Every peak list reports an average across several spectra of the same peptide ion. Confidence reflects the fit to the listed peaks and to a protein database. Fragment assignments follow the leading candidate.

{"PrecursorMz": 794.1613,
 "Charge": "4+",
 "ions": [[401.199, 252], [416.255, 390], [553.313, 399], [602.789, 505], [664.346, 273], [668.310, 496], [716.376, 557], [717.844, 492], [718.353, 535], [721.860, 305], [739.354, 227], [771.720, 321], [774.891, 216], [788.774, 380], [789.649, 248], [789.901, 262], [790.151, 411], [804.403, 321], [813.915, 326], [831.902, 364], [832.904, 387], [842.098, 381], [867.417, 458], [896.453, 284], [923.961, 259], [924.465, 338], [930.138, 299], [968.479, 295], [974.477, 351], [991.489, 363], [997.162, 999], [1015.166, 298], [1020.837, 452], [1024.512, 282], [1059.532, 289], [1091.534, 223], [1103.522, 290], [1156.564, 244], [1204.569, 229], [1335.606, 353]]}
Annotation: y27^3 = 997.16, y6 = 716.38, y12^2+i = 718.35, y10^2 = 602.79, y11^2 = 668.31, y12^2 = 717.84, y15^2 = 867.42, y28^3 = 1020.84, prec-17^4+i = 790.15, y5 = 553.31, y4 = 416.26, y23^3 = 842.10, y14^2 = 831.90, y11 = 1335.61, y17^2 = 974.48, y16^2+i = 924.47, b16^2 = 813.92, y22^3 = 804.40, y25^3 = 930.14, y9 = 1103.52, y19^2 = 1059.53, y24^3 = 896.45, b13^2 = 664.35, prec-17^4 = 789.90, y16^2 = 923.96, TLAD internal = 401.20, prec-18^4 = 789.65, y21^2 = 1156.56, y10 = 1204.57
Top hit: LASNTYLVGHAVTLADIVMTC(+57.02)NLYHGIAR (confidence 99%)
Monoisotopic mass: 3172.6162 Da; Matched intensity: 77%; Bonds covered: 20 of 28; Residues the ladder does not order: S3-N4, G9-H10, A11-V12, C21-L23, G26-R29

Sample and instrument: Sample source (organism): Zea mays. The spectra were recorded with CID fragmentation.